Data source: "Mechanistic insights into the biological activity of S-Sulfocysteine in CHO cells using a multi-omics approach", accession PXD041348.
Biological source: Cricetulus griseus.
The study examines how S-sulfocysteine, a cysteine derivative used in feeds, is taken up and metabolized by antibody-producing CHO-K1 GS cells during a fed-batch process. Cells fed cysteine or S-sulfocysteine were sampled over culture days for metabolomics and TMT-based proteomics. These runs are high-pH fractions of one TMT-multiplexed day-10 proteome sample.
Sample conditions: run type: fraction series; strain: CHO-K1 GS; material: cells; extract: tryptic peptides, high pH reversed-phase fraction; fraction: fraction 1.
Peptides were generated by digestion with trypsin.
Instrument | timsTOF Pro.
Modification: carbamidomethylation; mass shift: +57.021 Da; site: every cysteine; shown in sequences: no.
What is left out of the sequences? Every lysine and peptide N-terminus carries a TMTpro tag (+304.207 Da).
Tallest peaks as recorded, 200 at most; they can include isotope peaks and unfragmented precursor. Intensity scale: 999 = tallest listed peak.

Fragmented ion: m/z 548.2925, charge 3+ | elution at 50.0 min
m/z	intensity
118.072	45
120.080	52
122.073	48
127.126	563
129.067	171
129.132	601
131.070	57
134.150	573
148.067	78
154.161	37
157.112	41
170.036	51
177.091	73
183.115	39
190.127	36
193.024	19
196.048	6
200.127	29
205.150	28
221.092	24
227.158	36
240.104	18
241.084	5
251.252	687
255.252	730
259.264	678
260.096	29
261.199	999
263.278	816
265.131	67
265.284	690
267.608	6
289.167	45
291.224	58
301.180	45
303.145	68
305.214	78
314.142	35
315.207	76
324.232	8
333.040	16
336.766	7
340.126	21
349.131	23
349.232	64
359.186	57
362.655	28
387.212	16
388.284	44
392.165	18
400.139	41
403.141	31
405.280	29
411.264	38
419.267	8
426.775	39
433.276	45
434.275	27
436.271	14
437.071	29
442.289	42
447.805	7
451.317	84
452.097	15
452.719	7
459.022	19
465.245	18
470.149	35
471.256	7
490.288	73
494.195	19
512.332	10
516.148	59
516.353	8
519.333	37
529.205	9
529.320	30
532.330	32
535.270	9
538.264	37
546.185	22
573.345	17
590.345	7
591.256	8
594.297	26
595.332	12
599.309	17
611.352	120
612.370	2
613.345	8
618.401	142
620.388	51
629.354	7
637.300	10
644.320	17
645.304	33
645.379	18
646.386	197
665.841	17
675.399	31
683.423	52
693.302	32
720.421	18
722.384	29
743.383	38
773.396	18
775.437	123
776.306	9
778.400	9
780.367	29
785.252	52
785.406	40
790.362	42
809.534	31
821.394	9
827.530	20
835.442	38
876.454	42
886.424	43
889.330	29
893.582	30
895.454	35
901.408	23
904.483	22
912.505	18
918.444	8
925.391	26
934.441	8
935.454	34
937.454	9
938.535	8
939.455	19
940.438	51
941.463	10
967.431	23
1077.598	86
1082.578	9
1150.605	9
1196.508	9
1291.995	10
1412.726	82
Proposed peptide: QGGVEEQCK
Estimated probability: 90%
Modified residues: only the fixed ones
Explained intensity: 24%
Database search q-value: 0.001
Measured neutral mass: 1641.856 Da
Assignments:
tag reporter 127.126
tag reporter 129.132
tag reporter 134.150
cleaved tag 305.214
a1 405.280
b1 433.276
b1 isotope 434.275
y1 451.317
b2 490.288
y2 611.352
b4-NH3 629.354
b4 646.386
y3-NH3 722.384
b5 775.437
b6 904.483